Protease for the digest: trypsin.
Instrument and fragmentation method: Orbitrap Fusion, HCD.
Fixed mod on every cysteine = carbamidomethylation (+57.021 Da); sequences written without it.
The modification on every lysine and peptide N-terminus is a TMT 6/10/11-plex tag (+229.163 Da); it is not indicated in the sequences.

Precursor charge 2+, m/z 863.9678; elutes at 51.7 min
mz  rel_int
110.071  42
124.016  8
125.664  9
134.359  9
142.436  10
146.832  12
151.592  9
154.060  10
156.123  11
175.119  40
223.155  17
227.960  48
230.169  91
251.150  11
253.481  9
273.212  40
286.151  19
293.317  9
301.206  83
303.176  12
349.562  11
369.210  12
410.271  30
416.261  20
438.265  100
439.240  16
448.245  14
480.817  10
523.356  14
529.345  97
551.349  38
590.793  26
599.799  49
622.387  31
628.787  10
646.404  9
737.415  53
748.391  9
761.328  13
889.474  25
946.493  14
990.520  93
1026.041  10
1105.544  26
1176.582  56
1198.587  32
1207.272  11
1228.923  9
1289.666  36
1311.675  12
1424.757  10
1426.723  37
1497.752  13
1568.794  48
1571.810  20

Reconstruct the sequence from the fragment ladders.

The neutral mass is 1725.921 Da for the 2+ precursor at m/z 863.9678.

y series, read from the C-terminus, beginning at water plus a proton (19.018):
y1 175.119: +156.101 = R
y2 303.176: +128.057 = Q
y3 416.261: +113.085 = L/I
y4 529.345: +113.084 = L/I
y ion 889.474: +360.129 = unidentified residues
y ion 990.520: +101.046 = T
y ion 1105.544: +115.024 = D
y ion 1176.582: +71.038 = A
y ion 1289.666: +113.084 = L/I
y ion 1426.723: +137.057 = H
The gap from the last y ion to the whole peptide (MH+) is 300.21, which corresponds to A with the terminal +229.16

b ladder, read from the N-terminal end, beginning with a proton (1.007):
b1 301.206: +300.199 = A with the terminal +229.16
b2 438.265: +137.059 = H
b3 551.349: +113.084 = L/I
b4 622.387: +71.038 = A
b5 737.415: +115.028 = D
b ion 1198.587: +461.172 = unidentified residues
b ion 1311.675: +113.088 = L/I
b ion 1424.757: +113.082 = L/I
(MH+ - H2O) less the final b ion: 284.16 = possibly Q + R (order not shown)

Together the steps give AHLADT[360.129 Da]LLQR, with each open stretch written as its mass. Read L as L or I.

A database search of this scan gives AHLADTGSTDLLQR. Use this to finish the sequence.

The gap of 360.129 is GSTD, calculated 360.128.
The peptide's calculated mass is 1725.921 Da.

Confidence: 0.99
Peak labels: immonium H (110.07), y1+ (175.12), internal HL-CO (223.16), tag ion (230.17), internal HL (251.15), a1+ (273.21), y2-NH3+ (286.15), b1+ (301.21), y2+ (303.18), a2+ (410.27), y3+ (416.26), b2+ (438.27), b7-H2O++ (439.24), b7++ (448.25), a3+ (523.36), y4+ (529.35), b3+ (551.35), b10-H2O++ (590.79), b10++ (599.80), b4+ (622.39), b5+ (737.42), y8+ (889.47), y9+ (990.52), y10+ (1105.54), y11+ (1176.58), b10+ (1198.59), y12+ (1289.67), b11+ (1311.68), b12+ (1424.76), y13+ (1426.72)